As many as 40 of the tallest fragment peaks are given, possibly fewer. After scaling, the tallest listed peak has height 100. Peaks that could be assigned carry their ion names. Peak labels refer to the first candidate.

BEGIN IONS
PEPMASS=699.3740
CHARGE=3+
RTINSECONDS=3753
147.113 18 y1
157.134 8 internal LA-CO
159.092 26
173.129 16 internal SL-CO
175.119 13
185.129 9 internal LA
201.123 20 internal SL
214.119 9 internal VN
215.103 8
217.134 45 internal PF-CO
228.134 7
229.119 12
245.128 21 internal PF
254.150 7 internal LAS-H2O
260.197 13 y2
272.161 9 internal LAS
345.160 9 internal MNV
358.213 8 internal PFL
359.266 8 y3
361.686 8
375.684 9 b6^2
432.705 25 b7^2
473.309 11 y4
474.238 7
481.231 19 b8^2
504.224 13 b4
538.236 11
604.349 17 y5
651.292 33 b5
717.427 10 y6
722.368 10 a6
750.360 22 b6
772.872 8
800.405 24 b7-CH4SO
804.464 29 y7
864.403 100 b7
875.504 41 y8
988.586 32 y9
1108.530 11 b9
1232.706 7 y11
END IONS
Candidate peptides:
#1 M[+15.9949]RAEFVNPFLASLMNVLK	99%
Mods: oxidation on M1
Chemical formula: C95H154N24O25S2
Precursor error: +2.1 ppm
Source protein: Chemotaxis protein (VSAL_I0386, B6ELK9)
Position in protein: 1-18
Organism: Aliivibrio salmonicida
Order not fixed by the main ion series: M1-E4

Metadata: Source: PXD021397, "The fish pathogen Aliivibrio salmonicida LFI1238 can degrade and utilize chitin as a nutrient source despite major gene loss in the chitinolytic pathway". Organism: Aliivibrio salmonicida LFI1238. Experimental condition: strain: LFI1238; medium: minimal medium with 1% beta-chitin as sole carbon source; time: mid-exponential phase. Proteolysis was carried out with trypsin. Instrument: Q Exactive (fragmentation by HCD).